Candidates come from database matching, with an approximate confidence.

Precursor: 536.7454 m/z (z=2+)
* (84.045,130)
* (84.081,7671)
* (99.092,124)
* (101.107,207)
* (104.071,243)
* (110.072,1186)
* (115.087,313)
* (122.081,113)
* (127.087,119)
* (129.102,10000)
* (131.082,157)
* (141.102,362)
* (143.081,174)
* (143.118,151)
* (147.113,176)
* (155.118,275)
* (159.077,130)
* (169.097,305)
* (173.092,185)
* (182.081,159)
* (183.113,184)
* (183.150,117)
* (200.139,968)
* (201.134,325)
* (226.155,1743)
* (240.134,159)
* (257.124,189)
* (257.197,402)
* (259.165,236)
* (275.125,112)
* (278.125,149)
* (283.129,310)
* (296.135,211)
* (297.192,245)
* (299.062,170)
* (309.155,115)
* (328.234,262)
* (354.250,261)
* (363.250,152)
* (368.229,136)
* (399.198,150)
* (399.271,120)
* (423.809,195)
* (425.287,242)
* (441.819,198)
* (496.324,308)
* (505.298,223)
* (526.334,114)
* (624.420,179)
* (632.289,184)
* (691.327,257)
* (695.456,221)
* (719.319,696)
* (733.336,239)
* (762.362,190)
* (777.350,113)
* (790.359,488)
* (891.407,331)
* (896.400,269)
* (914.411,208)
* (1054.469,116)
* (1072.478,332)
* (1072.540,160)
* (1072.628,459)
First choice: SAHNATHATY [fairly high]
Calculated mass: 1071.4734 Da; Mass error: +2.7 ppm; Source protein: Interleukin-21 receptor (IL21R, Q9HBE5); Residues: 70-79; Precursor neutral mass: 1071.476 Da; Order not fixed by the main ion series: S1-A2, N4-H7
Matched peaks:
mz,ion
110.072,imm H
719.319,b7
790.359,b8
1072.478,prec
891.407,b9
283.129,y2
896.400,y8-18
691.327,a7
296.135,b3
914.411,y8
762.362,a8
182.081,y1
131.082,a2
278.125,b3-18
159.077,b2
777.350,y7

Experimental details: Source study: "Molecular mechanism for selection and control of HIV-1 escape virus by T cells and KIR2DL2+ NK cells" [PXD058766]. The study covers Homo sapiens and Human immunodeficiency virus 1. Conditions of this sample: strain: CD4.221-C*12:02; material: B lymphoblastoid cells; treatment: HIV-1 NL4-3 PolV472A infection; genotype: virus Pol V472A mutant; time: 3 days post infection; extract: HLA class I peptides (W6/32 immunoprecipitation); fraction: even fraction pool. Digestion: none; peptides measured without protease treatment. Data acquired on Q Exactive HF.